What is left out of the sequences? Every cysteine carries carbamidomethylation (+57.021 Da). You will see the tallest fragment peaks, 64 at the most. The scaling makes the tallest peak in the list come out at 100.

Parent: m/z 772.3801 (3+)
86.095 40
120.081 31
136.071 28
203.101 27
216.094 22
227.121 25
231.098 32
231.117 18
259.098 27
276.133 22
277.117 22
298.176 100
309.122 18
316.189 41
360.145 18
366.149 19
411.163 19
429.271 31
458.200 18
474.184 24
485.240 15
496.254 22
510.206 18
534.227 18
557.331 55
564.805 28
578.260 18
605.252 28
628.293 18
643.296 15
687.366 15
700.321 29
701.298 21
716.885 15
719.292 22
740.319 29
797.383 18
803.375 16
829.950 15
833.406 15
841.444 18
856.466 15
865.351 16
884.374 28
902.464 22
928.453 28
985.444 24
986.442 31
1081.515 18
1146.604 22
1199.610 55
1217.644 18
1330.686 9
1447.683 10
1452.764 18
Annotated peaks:
740.319 y6
884.374 y8
203.101 b2
316.189 b3
429.271 b4
557.331 b5
1146.604 b12
1217.644 b13
276.133 y2-H2O
277.117 y2-NH3
298.176 b3-H2O
841.444 b9-H2O
1199.610 b13-H2O
474.184 EESQ internal
86.095 imm L/I
120.081 imm F
Interpretation: TTIIQGGTSSVTALTGSTEESQF (90%)
Elemental formula: C97H159N25O40
Calculated monoisotopic mass: 2314.1176 Da
Error: +0.4 ppm
Explained intensity: 42%
Bonds covered: 8 of 22
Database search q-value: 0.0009
Species: Escherichia coli
Neutral mass: 2314.118 Da
Order taken from the database: G6-T12, L14-T15, G16-S17, T18-F23

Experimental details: Biological source: Escherichia coli. Sample details: extract: phosphopeptide enrichment. The protease used was trypsin. Data acquired on TripleTOF 5600.